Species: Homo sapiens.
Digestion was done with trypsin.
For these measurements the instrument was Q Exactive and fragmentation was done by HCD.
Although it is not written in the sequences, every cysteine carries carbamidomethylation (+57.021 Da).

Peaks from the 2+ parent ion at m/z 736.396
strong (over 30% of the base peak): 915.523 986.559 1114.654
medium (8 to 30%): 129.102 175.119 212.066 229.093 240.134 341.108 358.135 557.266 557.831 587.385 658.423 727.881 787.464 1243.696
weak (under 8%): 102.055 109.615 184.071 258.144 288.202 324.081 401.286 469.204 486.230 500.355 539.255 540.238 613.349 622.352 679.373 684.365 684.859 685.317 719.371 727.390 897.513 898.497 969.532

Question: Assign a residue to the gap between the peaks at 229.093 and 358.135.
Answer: The residue mass of glutamate (E) is 129.043, which matches the gap of 129.042.

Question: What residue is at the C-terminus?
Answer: R = arginine.

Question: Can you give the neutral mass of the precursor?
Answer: A neutral mass of 1470.777 Da follows from (m/z − 1.00728) × 2.

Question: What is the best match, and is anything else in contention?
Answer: NNEKAQEASVLLR
Estimated confidence: very strong
Alternative assignments: none in contention

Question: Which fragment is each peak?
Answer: 175.119: y1; 288.202: y2; 401.286: y3; 500.355: y4; 587.385: y5; 658.423: y6; 787.464: y7; 915.523: y8; 986.559: y9; 1114.654: y10; 557.831: y10(2+); 1243.696: y11; 622.352: y11(2+); 679.373: y12(2+); 229.093: b2; 358.135: b3; 486.230: b4; 557.266: b5; 897.513: y8-H2O; 898.497: y8-NH3; 969.532: y9-NH3; 613.349: y11-H2O(2+); 212.066: b2-NH3; 341.108: b3-NH3; 469.204: b4-NH3; 539.255: b5-H2O; 540.238: b5-NH3; 727.390: prec-H2O(2+); 727.881: prec-NH3(2+); 240.134: EK-H2O internal; 258.144: EK internal; 102.055: immonium E

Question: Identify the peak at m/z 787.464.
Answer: m/z 787.464 = y7; the last 7 residues (EASVLLR), charge 1+.

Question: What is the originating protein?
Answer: Spectrin beta chain, erythrocytic (SPTB, P11277), residues 1259 to 1271.

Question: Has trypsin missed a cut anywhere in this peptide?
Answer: The sequence shows 1: after K4.